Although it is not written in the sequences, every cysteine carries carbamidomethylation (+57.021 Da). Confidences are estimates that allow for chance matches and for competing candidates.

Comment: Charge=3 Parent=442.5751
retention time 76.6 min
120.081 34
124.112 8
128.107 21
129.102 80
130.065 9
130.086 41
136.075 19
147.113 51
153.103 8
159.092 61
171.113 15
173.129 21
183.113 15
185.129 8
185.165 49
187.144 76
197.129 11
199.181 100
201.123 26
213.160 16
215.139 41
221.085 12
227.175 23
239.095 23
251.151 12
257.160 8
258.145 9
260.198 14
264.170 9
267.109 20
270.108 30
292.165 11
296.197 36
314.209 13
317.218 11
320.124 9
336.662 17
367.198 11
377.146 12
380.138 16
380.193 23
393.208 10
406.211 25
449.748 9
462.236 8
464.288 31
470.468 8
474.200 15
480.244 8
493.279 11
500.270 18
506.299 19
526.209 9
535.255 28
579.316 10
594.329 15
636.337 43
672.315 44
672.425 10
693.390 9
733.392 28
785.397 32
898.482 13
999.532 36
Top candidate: KYTLSPGDFGIK, 0.99
Calculated monoisotopic mass: 1324.7027 Da
Matched intensity: 33%
Observed mass: 1324.703 Da
Order taken from the database: K1-Y2, T3-L4
Peak annotations: 129.10 is y1-H2O, 147.11 is y1, 636.34 is y6, 130.09 is y1-NH3, 120.08 is imm. F, 464.29 is y4, 270.11 is int(PGD), 733.39 is y7, 506.30 is b4, 136.08 is imm. Y, 474.20 is int(PGDFG), 260.20 is y2, 377.15 is int(GDFG), 292.17 is b2, 367.20 is y7²⁺, 317.22 is y3, 579.32 is y5, 320.12 is int(GDF), 264.17 is a2
Apparently also in the isolation window: ILVTLLHEMQK/3 at m/z 442.26, with 227.18 is b2, 406.21 is y3, 535.26 is y4, 672.32 is y5, 785.40 is y6, 898.48 is y7, 999.53 is y8

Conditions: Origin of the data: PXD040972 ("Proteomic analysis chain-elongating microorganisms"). Cell pellets lysed by bead beating in TEAB/NaDOC/B-PER, TCA precipitation, reduction, alkylation, trypsin digestion, HLB SPE; nanoLC C18 (EASY-nLC 1200) with Q Exactive Plus Orbitrap, DDA top 10, label-free quantification. Conditions of this sample: organism: Clostridium kluyveri-dominated enrichment culture; material: cell pellet; medium: mineral medium. Digested with trypsin. Fragmentation | HCD.